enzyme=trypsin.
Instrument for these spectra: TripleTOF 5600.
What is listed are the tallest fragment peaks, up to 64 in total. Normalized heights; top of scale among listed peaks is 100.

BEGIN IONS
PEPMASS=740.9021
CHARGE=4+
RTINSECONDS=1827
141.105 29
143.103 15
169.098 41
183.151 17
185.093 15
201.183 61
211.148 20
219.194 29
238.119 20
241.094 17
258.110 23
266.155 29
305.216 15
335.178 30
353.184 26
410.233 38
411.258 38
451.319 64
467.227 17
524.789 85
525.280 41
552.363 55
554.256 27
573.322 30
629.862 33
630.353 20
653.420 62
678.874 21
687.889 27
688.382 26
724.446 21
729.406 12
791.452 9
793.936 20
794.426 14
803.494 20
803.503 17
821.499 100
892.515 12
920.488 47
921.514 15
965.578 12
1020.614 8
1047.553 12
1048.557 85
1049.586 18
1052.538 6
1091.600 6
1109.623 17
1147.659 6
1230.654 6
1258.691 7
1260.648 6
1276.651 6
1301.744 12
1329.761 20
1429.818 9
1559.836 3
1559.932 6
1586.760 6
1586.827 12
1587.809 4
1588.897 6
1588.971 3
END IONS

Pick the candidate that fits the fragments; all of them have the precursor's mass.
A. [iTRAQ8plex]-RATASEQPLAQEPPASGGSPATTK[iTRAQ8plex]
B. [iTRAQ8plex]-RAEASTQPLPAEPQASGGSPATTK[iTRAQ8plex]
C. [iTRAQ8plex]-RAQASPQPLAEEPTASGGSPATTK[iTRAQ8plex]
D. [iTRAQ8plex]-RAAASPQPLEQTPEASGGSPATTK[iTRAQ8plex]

Answer: A

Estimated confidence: confident, 99%
Fragment ions: int(PA) 169.098, int(SP) 185.093, int(EQ) 258.110, int(PPAS) 353.184, y5^2 411.258, y1 451.319, int(PPASGG) 467.227, b7^2 524.789, y2 552.363, b8^2 573.322, b9^2 629.862, y11-H2O^2 630.353, y3 653.420, y12-H2O^2 678.874, y12^2 687.889, y4 724.446, b11^2 729.406, b5 791.452, b12^2 793.936, y5-H2O 803.494, y5 821.499, b7 1048.557, y9-H2O 1091.600, y9 1109.623, b9 1258.691, a10 1301.744, b10 1329.761, b12 1586.827